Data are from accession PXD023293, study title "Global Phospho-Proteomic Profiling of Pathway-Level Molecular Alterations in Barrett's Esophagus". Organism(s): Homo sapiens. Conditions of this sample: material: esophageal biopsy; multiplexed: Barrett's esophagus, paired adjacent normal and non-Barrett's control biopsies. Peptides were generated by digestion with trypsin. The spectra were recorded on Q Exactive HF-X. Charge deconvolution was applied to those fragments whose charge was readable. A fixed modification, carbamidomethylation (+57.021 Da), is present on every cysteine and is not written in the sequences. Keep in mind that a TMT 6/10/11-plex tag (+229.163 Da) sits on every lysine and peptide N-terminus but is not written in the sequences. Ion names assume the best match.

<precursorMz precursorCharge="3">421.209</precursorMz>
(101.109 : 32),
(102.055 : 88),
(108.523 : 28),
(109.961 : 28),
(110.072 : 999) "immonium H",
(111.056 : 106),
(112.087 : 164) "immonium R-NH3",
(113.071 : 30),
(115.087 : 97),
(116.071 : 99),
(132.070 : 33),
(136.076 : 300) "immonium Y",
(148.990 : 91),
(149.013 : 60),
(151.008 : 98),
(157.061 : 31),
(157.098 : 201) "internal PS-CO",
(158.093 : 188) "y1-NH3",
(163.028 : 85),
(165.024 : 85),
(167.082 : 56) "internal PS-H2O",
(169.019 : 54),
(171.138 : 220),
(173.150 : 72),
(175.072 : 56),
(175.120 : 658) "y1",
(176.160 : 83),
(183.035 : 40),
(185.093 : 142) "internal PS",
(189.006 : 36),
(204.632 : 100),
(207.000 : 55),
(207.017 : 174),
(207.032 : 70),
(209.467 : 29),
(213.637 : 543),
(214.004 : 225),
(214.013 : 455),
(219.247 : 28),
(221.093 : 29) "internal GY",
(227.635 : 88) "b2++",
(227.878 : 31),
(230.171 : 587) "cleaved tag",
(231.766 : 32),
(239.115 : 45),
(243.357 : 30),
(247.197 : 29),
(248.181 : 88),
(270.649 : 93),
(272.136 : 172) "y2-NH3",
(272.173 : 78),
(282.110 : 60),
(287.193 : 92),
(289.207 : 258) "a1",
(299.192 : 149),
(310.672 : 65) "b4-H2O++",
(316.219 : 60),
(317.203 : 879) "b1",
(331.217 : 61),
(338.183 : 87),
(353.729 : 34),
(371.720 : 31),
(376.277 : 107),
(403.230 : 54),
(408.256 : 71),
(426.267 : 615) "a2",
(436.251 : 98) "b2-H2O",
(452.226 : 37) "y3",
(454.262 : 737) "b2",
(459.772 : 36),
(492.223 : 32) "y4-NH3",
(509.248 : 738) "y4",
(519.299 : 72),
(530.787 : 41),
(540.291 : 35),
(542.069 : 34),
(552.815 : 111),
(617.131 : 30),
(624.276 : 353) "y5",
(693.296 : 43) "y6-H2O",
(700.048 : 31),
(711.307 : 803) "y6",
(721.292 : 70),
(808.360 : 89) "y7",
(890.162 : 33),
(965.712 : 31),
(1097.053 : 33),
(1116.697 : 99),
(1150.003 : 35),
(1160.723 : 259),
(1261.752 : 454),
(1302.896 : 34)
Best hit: SHPSDGYNR (0.99)
Mods: only the fixed ones
Formula: C50[13C]4H81N16[15N]O18
Matched intensity: 59%
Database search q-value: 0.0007
Protein: Periphilin-1 (PPHLN1, Q8NEY8)
Location: 21-29
Measured neutral mass: 1260.605 Da